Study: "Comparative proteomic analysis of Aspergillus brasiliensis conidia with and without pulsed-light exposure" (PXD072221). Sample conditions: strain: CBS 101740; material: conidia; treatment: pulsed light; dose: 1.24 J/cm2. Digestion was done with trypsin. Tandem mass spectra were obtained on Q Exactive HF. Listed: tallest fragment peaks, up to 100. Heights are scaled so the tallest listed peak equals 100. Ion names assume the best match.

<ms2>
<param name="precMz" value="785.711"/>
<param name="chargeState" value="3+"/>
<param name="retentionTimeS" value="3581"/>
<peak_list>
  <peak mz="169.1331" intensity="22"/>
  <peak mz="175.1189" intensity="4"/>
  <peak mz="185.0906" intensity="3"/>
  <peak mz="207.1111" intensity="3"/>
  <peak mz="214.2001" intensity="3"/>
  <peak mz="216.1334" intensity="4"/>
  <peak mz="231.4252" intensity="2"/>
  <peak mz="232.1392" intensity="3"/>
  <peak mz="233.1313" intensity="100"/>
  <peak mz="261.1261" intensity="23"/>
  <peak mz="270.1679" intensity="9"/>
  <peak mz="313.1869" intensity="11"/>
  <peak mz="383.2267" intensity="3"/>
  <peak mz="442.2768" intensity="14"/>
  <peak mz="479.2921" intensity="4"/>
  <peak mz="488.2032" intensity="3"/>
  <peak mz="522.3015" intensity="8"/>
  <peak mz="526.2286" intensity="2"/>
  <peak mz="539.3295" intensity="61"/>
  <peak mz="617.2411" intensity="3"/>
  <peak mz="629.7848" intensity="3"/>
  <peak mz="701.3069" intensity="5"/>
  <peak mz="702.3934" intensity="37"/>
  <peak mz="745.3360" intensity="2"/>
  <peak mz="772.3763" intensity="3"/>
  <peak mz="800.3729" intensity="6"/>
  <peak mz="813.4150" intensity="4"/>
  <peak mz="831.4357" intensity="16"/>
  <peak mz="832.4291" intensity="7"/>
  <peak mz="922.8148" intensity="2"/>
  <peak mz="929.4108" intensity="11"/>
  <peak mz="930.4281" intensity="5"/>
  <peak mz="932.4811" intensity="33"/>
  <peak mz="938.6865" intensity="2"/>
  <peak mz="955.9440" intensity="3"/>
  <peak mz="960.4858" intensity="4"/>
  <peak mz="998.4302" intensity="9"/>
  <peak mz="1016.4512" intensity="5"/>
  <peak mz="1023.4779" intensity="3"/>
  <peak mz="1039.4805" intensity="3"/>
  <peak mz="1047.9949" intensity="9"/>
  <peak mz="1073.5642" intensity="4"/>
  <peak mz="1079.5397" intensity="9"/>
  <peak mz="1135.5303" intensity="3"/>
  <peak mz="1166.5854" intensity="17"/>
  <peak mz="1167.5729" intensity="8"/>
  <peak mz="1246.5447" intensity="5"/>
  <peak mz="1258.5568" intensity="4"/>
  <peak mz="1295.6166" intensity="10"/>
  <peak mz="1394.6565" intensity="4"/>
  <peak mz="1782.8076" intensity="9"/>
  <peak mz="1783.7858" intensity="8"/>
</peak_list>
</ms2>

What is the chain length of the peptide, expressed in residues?
A total of 20 residues.

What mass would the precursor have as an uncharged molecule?
Take the m/z, subtract 1.00728, multiply what remains by 3, and you get 2354.111 Da.

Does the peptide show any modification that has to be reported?
Yes. On the peptide: oxidation on M1 and carbamidomethylation on C8.

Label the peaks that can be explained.
175.12 -> y1, 232.14 -> y2, 442.28 -> y4, 539.33 -> y5, 270.17 -> y5 2+, 702.39 -> y6, 831.44 -> y7, 932.48 -> y8, 1079.54 -> y9, 1166.59 -> y10, 1295.62 -> y11, 1782.81 -> y15, 955.94 -> y16 2+, 1047.99 -> y18 2+, 261.13 -> b2, 522.30 -> y5-NH3, 813.42 -> y7-H2O, 1039.48 -> y18-NH3 2+, 1258.56 -> b11-H2O, 629.78 -> b11-H2O 2+, 233.13 -> a2, 185.09 -> internal PS, 216.13 -> internal SK, 313.19 -> internal PSK, 617.24 -> internal PMC[Carbamidomethyl]VE, 701.31 -> internal PSKPMC[Carbamidomethyl]

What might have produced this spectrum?
M[Oxidation]IPSKPMC[Carbamidomethyl]VESFTEYPPLGR 0.99

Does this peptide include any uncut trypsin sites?
No.

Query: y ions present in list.
y1, y2, y4, y5, y6, y7, y8, y9, y10, y11, y15, y16 and y18.

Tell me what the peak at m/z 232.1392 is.
The ion y2 accounts for m/z 232.1392: the last 2 residues (GR), charge 1+.

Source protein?
Elongation factor 1-alpha (ASPBRDRAFT_180763, A0A1L9UG37), residues 403 to 422.